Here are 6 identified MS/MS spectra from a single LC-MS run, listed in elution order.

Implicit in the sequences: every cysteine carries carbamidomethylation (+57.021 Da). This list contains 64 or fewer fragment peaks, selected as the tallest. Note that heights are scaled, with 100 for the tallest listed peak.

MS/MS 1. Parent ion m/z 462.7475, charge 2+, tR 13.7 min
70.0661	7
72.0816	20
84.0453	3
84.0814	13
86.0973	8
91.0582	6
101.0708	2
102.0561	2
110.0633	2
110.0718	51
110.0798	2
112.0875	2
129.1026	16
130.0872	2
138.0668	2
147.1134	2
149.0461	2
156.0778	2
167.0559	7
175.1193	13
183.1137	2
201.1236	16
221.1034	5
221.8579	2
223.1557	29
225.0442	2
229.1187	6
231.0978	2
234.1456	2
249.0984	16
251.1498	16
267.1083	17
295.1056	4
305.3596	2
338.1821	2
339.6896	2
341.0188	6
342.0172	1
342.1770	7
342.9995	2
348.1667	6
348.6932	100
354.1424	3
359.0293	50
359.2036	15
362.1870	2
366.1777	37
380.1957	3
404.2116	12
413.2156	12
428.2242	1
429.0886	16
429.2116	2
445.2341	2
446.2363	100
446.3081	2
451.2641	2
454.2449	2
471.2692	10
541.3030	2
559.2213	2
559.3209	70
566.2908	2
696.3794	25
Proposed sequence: VEHISPSR (confident)
Molecular formula: C39H65N13O13
Calculated monoisotopic mass: 923.4825 Da
Precursor mass error: -2.2 ppm
Measured neutral mass: 923.480 Da
Order not shown by the fragments: P6-S7
Matched peaks: y1 at 175.1193, y3 at 359.2036, y4 at 446.2363, y5 at 559.3209, y6 at 696.3794, y6++ at 348.6932, y7++ at 413.2156, b2 at 229.1187, b3 at 366.1777, b5 at 566.2908, y3-NH3 at 342.1770, y4-H2O at 428.2242, y4-NH3 at 429.2116, y6-H2O++ at 339.6896, y7-H2O++ at 404.2116, b3-H2O at 348.1667, a2 at 201.1236, a3 at 338.1821, int. HI-CO at 223.1557, int. EH-H2O at 249.0984, int. HI at 251.1498, int. EH at 267.1083, int. EHI at 380.1957, imm P at 70.0661, imm V at 72.0816, imm E-H2O at 84.0453, imm L/I at 86.0973, imm E at 102.0561, imm H at 110.0718, imm R-NH3 at 112.0875

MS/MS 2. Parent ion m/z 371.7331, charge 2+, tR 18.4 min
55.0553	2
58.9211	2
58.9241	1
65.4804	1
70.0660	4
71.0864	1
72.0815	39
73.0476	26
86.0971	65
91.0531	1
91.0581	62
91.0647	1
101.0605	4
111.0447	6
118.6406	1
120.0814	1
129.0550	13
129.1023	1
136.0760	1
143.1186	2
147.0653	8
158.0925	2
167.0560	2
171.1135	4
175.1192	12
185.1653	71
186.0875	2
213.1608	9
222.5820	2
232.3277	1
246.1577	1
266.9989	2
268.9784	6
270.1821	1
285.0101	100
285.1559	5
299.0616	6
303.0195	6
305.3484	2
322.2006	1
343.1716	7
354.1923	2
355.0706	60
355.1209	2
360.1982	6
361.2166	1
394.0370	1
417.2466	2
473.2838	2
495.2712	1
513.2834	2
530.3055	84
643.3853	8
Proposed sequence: VIGINAR (confident)
Molecular formula: C32H59N11O9
Calculated monoisotopic mass: 741.4497 Da
Precursor mass error: +2.6 ppm
Measured neutral mass: 741.452 Da
Order not shown by the fragments: none
Matched peaks: y1 at 175.1192, y2 at 246.1577, y3 at 360.1982, y4 at 473.2838, y5 at 530.3055, y6 at 643.3853, y6++ at 322.2006, b2 at 213.1608, b3 at 270.1821, y1-NH3 at 158.0925, y3-NH3 at 343.1716, y5-NH3 at 513.2834, a2 at 185.1653, int. IG-CO at 143.1186, int. IG at 171.1135, int. NA at 186.0875, int. GIN at 285.1559, imm V at 72.0815, imm L/I at 86.0971

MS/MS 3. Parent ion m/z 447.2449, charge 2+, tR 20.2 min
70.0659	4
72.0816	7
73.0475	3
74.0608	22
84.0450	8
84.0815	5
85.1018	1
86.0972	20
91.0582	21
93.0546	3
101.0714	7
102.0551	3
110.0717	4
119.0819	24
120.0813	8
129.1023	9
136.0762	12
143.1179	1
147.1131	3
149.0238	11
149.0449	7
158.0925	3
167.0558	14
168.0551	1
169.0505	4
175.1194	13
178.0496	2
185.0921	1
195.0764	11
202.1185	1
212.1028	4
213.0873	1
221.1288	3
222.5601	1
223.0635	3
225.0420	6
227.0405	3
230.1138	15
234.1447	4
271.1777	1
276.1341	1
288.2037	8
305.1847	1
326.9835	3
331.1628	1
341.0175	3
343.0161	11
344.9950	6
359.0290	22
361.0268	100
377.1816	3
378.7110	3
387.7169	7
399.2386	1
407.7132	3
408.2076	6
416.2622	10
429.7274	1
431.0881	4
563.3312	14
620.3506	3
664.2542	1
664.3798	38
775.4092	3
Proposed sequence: TQTFQIR (confident)
Molecular formula: C39H64N12O12
Calculated monoisotopic mass: 892.4767 Da
Precursor mass error: -1.6 ppm
Measured neutral mass: 892.475 Da
Order not shown by the fragments: T1-Q2
Matched peaks: y1 at 175.1194, y2 at 288.2037, y3 at 416.2622, y4 at 563.3312, y5 at 664.3798, b2 at 230.1138, b3 at 331.1628, y1-NH3 at 158.0925, y2-NH3 at 271.1777, y3-NH3 at 399.2386, y6-NH3 at 775.4092, y6-H2O++ at 387.7169, b2-H2O at 212.1028, b2-NH3 at 213.0873, a1 at 74.0608, a2 at 202.1185, int. QTF at 377.1816, imm Q-NH3 at 84.0450, imm L/I at 86.0972, imm Q at 101.0714, imm F at 120.0813

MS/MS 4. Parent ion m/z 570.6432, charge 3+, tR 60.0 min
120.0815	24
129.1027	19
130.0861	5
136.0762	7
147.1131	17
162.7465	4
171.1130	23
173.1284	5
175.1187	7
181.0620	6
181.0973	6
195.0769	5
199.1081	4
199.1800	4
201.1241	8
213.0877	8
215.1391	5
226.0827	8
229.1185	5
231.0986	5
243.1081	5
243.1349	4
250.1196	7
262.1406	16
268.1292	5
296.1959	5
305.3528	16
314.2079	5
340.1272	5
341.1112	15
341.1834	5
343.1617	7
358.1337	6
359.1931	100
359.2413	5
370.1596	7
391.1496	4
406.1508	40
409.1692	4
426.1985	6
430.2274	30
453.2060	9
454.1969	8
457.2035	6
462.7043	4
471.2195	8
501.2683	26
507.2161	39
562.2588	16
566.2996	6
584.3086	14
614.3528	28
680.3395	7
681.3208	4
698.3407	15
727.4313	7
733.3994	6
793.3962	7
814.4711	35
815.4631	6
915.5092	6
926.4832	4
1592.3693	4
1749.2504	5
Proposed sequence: QNDLLNPTSLLAAPDK (confident)
Molecular formula: C74H124N20O26
Calculated monoisotopic mass: 1708.8996 Da
Precursor mass error: +4.8 ppm
Measured neutral mass: 1708.908 Da
Order not shown by the fragments: Q1-N2
Matched peaks: y1 at 147.1131, y2 at 262.1406, y3 at 359.1931, y4 at 430.2274, y5 at 501.2683, y6 at 614.3528, y7 at 727.4313, y8 at 814.4711, y9 at 915.5092, b2 at 243.1081, b3 at 358.1337, b4 at 471.2195, b5 at 584.3086, b6 at 698.3407, y1-H2O at 129.1027, y1-NH3 at 130.0861, y3-H2O at 341.1834, b2-NH3 at 226.0827, b3-H2O at 340.1272, b3-NH3 at 341.1112, b4-H2O at 453.2060, b4-NH3 at 454.1969, b5-H2O at 566.2996, b6-H2O at 680.3395, b6-NH3 at 681.3208, int. PT-CO at 171.1130, int. SL-CO at 173.1284, int. PT-H2O at 181.0973, int. PT at 199.1081, int. SL at 201.1241, int. PD at 213.0877, int. DL at 229.1185, int. SLL-H2O at 296.1959, int. SLL at 314.2079, int. NDL at 343.1617

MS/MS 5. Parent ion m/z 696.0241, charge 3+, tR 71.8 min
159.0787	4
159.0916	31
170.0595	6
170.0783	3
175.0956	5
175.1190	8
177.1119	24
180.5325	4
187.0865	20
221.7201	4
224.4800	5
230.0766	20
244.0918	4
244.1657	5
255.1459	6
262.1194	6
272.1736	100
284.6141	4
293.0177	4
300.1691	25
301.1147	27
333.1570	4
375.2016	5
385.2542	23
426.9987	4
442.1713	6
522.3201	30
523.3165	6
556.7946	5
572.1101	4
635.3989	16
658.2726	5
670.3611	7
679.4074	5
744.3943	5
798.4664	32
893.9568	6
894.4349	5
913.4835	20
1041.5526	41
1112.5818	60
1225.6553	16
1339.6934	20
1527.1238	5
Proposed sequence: LWNDAFNLAQDYLHIPR (confident)
Molecular formula: C97H140N26O26
Calculated monoisotopic mass: 2085.0432 Da
Precursor mass error: +3.5 ppm
Measured neutral mass: 2085.050 Da
Order not shown by the fragments: L1-W2, N3-F6
Matched peaks: y1 at 175.1190, y2 at 272.1736, y3 at 385.2542, y4 at 522.3201, y5 at 635.3989, y6 at 798.4664, y7 at 913.4835, y8 at 1041.5526, y9 at 1112.5818, y9++ at 556.7946, y10 at 1225.6553, y11 at 1339.6934, y11++ at 670.3611, y15++ at 893.9568, b2 at 300.1691, y2-NH3 at 255.1459, int. ND at 230.0766, int. QD at 244.0918, int. FN at 262.1194, int. NDA at 301.1147, int. AFN at 333.1570, int. FNL at 375.2016, imm W at 159.0916

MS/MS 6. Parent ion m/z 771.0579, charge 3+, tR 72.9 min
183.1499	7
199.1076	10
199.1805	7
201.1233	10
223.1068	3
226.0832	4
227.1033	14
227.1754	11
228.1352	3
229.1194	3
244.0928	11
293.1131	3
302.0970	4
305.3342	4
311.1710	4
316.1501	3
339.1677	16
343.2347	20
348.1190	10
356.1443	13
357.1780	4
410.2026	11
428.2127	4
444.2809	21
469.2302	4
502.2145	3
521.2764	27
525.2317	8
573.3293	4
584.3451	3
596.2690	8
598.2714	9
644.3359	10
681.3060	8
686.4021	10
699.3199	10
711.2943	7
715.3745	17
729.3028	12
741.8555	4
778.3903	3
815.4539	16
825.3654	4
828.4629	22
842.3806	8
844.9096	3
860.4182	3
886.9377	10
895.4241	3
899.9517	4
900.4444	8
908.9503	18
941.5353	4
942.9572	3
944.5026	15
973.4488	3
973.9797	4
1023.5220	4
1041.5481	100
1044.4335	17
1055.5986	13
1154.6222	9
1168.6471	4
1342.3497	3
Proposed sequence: ENLADADLSDILPEELETPVK (confident)
Molecular formula: C100H163N23O39
Calculated monoisotopic mass: 2310.1479 Da
Precursor mass error: +1.7 ppm
Measured neutral mass: 2310.152 Da
Order not shown by the fragments: E1-N2, D5-D7, S9-D10, P19-K21
Matched peaks: y3 at 343.2347, y4 at 444.2809, y5 at 573.3293, y6 at 686.4021, y7 at 815.4539, y8 at 944.5026, y9 at 1041.5481, y9++ at 521.2764, y10 at 1154.6222, b2 at 244.0928, b3 at 357.1780, b4 at 428.2127, b7 at 729.3028, b8 at 842.3806, b10 at 1044.4335, y9-H2O at 1023.5220, b2-H2O at 226.0832, b3-H2O at 339.1677, b4-H2O at 410.2026, b5-H2O at 525.2317, b6-H2O at 596.2690, b7-H2O at 711.2943, b8-NH3 at 825.3654, int. TP at 199.1076, int. IL-CO at 199.1805, int. LS at 201.1233, int. PE at 227.1033, int. IL at 227.1754, int. NL at 228.1352, int. DL at 229.1194, int. DAD at 302.0970, int. DLS at 316.1501, int. PEE at 356.1443, int. LPEE at 469.2302, int. PEELE at 598.2714, int. PEELET at 699.3199

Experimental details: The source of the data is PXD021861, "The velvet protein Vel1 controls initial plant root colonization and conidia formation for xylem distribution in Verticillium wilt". Sample organism: Verticillium dahliae JR2. Experimental condition: strain: JR2; material: vegetative mycelium; medium: potato dextrose medium; time: 72 h growth; extract: GFP-Trap affinity pull-down eluate. The protein sample was treated with trypsin for digestion. Fragmentation by HCD; spectra measured on Q Exactive HF.